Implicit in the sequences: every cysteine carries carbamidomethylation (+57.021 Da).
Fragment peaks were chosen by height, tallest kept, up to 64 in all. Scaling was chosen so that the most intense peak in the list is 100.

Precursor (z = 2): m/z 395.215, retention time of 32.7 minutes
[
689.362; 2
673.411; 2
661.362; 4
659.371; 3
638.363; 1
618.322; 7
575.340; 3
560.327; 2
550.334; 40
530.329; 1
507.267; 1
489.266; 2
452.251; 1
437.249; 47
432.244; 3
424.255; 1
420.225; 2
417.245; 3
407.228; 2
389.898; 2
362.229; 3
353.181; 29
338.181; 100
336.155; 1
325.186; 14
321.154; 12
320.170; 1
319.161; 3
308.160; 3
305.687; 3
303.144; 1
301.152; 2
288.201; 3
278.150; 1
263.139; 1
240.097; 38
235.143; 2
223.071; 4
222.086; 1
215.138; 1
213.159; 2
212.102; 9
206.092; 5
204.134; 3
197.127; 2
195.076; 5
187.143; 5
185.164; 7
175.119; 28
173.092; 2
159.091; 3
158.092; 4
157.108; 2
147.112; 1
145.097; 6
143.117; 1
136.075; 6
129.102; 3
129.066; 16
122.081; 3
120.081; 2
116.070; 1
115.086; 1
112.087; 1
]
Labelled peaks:
* 175.119 = y1
* 338.181 = y2
* 437.249 = y3
* 550.334 = y4
* 240.097 = b2
* 353.181 = b3
* 452.251 = b4
* 157.108 = y1-H2O
* 158.092 = y1-NH3
* 320.170 = y2-H2O
* 321.154 = y2-NH3
* 420.225 = y3-NH3
* 661.362 = y5-NH3
* 222.086 = b2-H2O
* 223.071 = b2-NH3
* 336.155 = b3-NH3
* 212.102 = a2
* 325.186 = a3
* 424.255 = a4
* 185.164 = internal LV-CO
* 213.159 = internal LV
* 235.143 = internal VY-CO
* 263.139 = internal VY
* 112.087 = imm(R-NH3)
* 136.075 = imm(Y)
Putative IDs:
* (-17.03)-QQLVYR [probable, 90%]
Elemental formula: C36H56N10O10
Monoisotopic mass: 788.4181 Da
Neutral mass: 788.415 Da
Residues the ladder does not order: Q1-Q2

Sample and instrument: This one is from Homo sapiens. Protease for the digest: trypsin. The fragments were produced by HCD.